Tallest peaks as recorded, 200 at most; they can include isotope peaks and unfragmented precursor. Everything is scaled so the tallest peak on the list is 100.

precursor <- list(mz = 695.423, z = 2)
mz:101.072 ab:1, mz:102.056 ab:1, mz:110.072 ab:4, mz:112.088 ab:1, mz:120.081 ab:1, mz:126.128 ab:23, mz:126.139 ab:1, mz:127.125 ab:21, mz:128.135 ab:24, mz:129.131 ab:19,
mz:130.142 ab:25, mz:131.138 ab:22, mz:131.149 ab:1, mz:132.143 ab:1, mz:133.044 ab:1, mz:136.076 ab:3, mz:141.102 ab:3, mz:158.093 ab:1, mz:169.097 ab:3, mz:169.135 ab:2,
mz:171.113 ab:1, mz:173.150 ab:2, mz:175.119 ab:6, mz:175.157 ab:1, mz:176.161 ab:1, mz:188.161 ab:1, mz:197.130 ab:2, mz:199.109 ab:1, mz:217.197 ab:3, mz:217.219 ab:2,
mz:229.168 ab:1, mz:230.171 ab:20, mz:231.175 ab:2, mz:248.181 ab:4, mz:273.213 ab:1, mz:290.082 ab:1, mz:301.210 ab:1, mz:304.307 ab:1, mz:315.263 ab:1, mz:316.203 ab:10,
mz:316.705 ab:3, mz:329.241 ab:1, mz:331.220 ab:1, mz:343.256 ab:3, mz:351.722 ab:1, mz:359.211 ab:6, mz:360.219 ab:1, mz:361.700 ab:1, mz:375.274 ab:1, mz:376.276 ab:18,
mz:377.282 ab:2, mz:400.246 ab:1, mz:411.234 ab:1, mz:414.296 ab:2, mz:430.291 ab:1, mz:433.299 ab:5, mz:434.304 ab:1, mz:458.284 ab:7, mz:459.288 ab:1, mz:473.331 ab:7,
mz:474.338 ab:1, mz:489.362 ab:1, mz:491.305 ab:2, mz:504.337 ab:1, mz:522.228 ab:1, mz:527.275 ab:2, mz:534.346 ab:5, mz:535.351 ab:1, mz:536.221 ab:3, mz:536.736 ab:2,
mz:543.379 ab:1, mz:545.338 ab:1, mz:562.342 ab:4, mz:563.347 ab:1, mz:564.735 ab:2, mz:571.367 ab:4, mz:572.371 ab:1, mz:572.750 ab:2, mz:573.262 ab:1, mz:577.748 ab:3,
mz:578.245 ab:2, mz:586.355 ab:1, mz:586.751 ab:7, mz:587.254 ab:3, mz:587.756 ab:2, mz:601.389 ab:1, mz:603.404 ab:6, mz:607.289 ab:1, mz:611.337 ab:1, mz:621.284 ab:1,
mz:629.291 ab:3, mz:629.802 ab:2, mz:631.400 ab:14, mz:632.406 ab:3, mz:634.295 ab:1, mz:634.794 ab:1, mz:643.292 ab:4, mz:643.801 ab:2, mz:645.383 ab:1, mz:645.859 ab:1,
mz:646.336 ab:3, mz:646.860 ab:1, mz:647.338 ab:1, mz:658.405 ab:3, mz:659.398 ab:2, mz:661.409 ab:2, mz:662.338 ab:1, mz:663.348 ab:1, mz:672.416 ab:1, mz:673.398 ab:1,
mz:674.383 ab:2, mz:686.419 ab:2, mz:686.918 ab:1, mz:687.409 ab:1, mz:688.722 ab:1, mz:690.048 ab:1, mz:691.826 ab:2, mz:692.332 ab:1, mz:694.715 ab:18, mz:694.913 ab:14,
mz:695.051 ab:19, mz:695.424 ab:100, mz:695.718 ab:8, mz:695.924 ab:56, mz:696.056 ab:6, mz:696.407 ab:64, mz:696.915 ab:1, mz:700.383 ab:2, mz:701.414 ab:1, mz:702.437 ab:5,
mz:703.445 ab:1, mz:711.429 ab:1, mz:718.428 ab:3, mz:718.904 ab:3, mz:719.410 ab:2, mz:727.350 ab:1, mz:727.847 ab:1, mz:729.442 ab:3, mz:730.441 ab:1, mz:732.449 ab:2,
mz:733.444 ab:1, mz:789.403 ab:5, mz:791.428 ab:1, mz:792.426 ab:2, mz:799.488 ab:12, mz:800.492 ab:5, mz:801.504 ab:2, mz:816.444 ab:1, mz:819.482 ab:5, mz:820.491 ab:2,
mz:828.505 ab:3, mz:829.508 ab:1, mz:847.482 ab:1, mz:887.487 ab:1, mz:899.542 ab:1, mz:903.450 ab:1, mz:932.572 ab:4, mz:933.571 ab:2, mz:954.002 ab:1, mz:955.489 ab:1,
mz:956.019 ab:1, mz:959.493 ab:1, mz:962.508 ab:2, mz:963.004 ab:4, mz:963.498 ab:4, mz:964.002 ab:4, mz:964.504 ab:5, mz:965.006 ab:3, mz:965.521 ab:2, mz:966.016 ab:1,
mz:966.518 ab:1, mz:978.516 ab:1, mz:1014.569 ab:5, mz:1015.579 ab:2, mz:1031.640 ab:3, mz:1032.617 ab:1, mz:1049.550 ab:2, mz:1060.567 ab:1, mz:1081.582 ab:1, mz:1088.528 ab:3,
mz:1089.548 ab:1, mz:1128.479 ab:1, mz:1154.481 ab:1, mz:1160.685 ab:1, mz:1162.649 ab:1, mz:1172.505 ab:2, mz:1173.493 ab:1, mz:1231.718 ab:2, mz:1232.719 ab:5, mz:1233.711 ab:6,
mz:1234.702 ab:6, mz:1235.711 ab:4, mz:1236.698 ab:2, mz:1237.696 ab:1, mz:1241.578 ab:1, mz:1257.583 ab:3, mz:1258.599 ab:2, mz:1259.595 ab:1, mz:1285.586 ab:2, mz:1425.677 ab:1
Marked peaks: 695.424 parent++, 695.924 parent++ M+1, 130.142 reporter ion, 128.135 reporter ion, 126.128 reporter ion, 131.138 reporter ion, 127.125 reporter ion, 230.171 whole tag, 129.131 reporter ion, 376.276 y1, 458.284 b2, 359.211 b1, 819.482 y6, 1014.569 b8, 571.367 b3, 562.342 y3, 932.572 y7, 828.505 b6, 729.442 b5, 1031.640 y8, 658.405 b4, 732.449 y5, 491.305 y2, 661.409 y4, 686.419 parent-H2O++, 1015.579 b8 M+1, 377.282 y1 M+1, 820.491 y6 M+1, 933.571 y7 M+1, 231.175 whole tag M+1, 686.918 parent-H2O++ M+1, 331.220 a1, 430.291 a2, 543.379 a3, 459.288 b2 M+1, 572.371 b3 M+1, 132.143 reporter ion M+1, 899.542 b7, 102.056 immonium E, 829.508 b6 M+1, 730.441 b5 M+1, 711.429 b5-H2O, 563.347 y3 M+1, 131.149 reporter ion
Match: [+229.1629]-EVISAVADK[+229.1629] (99%)
Mods: a TMT 6/10/11-plex tag on the N-terminus and a TMT 6/10/11-plex tag on K9
Monoisotopic mass: 1388.8281 Da
Bonds covered: 8 of 8
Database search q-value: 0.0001
Source protein: Rap guanine nucleotide exchange factor 4 (Rapgef4, Q9Z1C7)
Species: Rattus norvegicus
Measured neutral mass: 1388.831 Da

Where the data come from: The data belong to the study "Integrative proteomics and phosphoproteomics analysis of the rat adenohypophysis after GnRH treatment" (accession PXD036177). The sample derives from Rattus norvegicus. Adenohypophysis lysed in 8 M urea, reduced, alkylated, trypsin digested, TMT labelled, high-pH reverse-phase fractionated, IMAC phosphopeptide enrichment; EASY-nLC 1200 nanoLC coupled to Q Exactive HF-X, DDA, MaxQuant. The sample: material: adenohypophysis; multiplexed conditions: negative control and GnRH (gonadorelin) treated. Digestion protease: trypsin. Fragment ions were generated by HCD.